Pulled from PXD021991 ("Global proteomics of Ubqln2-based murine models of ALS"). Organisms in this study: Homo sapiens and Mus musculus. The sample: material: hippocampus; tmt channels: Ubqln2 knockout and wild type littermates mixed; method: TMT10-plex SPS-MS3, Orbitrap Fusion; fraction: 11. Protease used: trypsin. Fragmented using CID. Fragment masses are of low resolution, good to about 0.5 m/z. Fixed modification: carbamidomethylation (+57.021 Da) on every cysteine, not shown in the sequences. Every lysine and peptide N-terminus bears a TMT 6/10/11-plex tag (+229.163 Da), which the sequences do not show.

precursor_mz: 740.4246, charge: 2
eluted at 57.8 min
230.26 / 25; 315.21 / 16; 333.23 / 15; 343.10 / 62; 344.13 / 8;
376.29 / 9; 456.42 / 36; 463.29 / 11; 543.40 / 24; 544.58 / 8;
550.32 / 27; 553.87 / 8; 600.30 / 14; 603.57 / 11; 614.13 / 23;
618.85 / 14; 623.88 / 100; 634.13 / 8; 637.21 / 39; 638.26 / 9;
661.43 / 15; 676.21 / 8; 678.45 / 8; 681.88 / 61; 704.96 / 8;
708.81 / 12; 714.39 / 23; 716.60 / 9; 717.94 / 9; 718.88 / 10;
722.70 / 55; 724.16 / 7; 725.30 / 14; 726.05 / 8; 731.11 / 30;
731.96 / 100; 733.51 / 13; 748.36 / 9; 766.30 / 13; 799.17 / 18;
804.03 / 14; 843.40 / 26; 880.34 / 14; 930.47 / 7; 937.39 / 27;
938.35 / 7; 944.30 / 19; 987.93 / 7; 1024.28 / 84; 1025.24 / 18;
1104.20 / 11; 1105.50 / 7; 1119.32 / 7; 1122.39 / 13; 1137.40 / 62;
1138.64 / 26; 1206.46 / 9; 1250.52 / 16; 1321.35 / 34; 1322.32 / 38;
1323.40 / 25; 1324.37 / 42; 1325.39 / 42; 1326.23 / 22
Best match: LLSGNESSSK, near certain, 99%
Modifications: only the fixed ones
Molecular formula: C57[13C]8H112N14[15N]2O22
Error: +0.0 ppm
Stretches of unproven order: none
Fragment annotation:
230.26 / 25 [n/a]; 315.21 / 16 [a1]; 333.23 / 15 [n/a]; 343.10 / 62 [b1]; 344.13 / 8 [n/a];
376.29 / 9 [y1]; 456.42 / 36 [b2]; 463.29 / 11 [y2]; 543.40 / 24 [b3]; 544.58 / 8 [b3 M+1];
550.32 / 27 [y3]; 553.87 / 8 [n/a]; 600.30 / 14 [b4]; 603.57 / 11 [n/a]; 614.13 / 23 [n/a];
618.85 / 14 [n/a]; 623.88 / 100 [n/a]; 634.13 / 8 [n/a]; 637.21 / 39 [y4]; 638.26 / 9 [y4 M+1];
661.43 / 15 [n/a]; 676.21 / 8 [n/a]; 678.45 / 8 [n/a]; 681.88 / 61 [n/a]; 704.96 / 8 [n/a];
708.81 / 12 [n/a]; 714.39 / 23 [b5]; 716.60 / 9 [n/a]; 717.94 / 9 [n/a]; 718.88 / 10 [n/a];
722.70 / 55 [n/a]; 724.16 / 7 [n/a]; 725.30 / 14 [n/a]; 726.05 / 8 [n/a]; 731.11 / 30 [parent-H2O^2];
731.96 / 100 [n/a]; 733.51 / 13 [n/a]; 748.36 / 9 [y5-H2O]; 766.30 / 13 [y5]; 799.17 / 18 [n/a];
804.03 / 14 [n/a]; 843.40 / 26 [b6]; 880.34 / 14 [y6]; 930.47 / 7 [b7]; 937.39 / 27 [y7];
938.35 / 7 [y7 M+1]; 944.30 / 19 [n/a]; 987.93 / 7 [n/a]; 1024.28 / 84 [y8]; 1025.24 / 18 [y8 M+1];
1104.20 / 11 [n/a]; 1105.50 / 7 [n/a]; 1119.32 / 7 [y9-H2O]; 1122.39 / 13 [n/a]; 1137.40 / 62 [y9];
1138.64 / 26 [n/a]; 1206.46 / 9 [n/a]; 1250.52 / 16 [n/a]; 1321.35 / 34 [n/a]; 1322.32 / 38 [n/a];
1323.40 / 25 [n/a]; 1324.37 / 42 [n/a]; 1325.39 / 42 [n/a]; 1326.23 / 22 [n/a]